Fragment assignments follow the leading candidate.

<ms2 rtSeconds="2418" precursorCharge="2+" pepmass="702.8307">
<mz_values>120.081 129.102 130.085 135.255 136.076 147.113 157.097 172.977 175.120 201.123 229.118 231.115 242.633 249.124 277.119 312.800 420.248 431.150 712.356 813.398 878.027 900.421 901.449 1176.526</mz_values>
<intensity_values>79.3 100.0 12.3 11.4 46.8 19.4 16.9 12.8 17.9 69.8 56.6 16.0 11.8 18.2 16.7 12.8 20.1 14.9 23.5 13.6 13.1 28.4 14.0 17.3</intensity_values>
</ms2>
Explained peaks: 147.113 is y1 +K, 420.248 is y4 +SSV, 712.356 is y6 +YE, 813.398 is y7 +T, 900.421 is y8 +S, 1176.526 is y10 +FE, 229.118 is b2 +VE, 129.102 is y1-H2O, 130.085 is y1-NH3, 201.123 is a2, 249.124 is EF-CO internal, 277.119 is EF internal, 120.081 is imm. F, 136.076 is imm. Y
Call: VEFESTYESSVK
ID confidence: almost certain
Modified residues: none | Elemental formula: C62H93N13O24 | Monoisotopic mass: 1403.6456 Da | Mass error: +0.9 ppm | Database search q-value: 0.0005 | Cleavage: one end was not made by the enzyme | Order taken from the database: V1-E2, F3-E4, Y7-E8, S9-V11

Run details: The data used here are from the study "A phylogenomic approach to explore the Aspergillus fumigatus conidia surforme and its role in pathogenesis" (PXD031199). Sample conditions: material: conidial surface peptides (trypsin shaving); medium: potato dextrose agar. The enzyme used for digestion was trypsin. MS/MS acquired on Q Exactive HF.